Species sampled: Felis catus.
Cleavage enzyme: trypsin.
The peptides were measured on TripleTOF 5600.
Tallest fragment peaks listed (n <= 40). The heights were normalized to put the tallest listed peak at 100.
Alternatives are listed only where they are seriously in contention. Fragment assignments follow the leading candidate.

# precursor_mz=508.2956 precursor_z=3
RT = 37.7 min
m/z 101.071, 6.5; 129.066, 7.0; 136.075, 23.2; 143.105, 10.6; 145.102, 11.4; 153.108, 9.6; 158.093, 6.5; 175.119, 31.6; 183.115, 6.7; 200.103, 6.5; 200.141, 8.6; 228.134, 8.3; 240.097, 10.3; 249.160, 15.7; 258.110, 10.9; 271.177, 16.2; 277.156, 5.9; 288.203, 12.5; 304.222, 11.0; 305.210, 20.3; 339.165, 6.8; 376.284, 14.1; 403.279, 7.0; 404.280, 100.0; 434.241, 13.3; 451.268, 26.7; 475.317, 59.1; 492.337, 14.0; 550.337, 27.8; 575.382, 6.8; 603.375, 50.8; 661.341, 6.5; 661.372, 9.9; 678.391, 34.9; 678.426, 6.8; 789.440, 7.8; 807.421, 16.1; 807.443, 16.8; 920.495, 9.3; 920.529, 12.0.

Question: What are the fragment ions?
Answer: 175.12 [y1 +R], 288.20 [y2 +I], 451.27 [y3 +Y], 550.34 [y4 +V], 678.39 [y5 +Q], 807.44 [y6 +E], 920.53 [y7 +L], 404.28 [b1 +(itraq8)-V], 475.32 [b2 +A], 603.38 [b3 +Q], 158.09 [y1-NH3], 271.18 [y2-NH3], 434.24 [y3-NH3], 661.37 [y5-NH3], 376.28 [a1], 575.38 [a3], 200.10 [int(AQ)], 200.14 [int(QV-CO)], 228.13 [int(QV)], 240.10 [int(EQ-H2O)], 249.16 [int(YI-CO)], 258.11 [int(EQ)], 277.16 [int(YI)], 101.07 [imm(Q)], 136.08 [imm(Y)], 305.21 [intact tag]

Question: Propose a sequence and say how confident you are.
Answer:
- (itraq8)-VAQLEQVYIR [confident, 99%]

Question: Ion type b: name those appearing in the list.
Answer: b1, b2 and b3.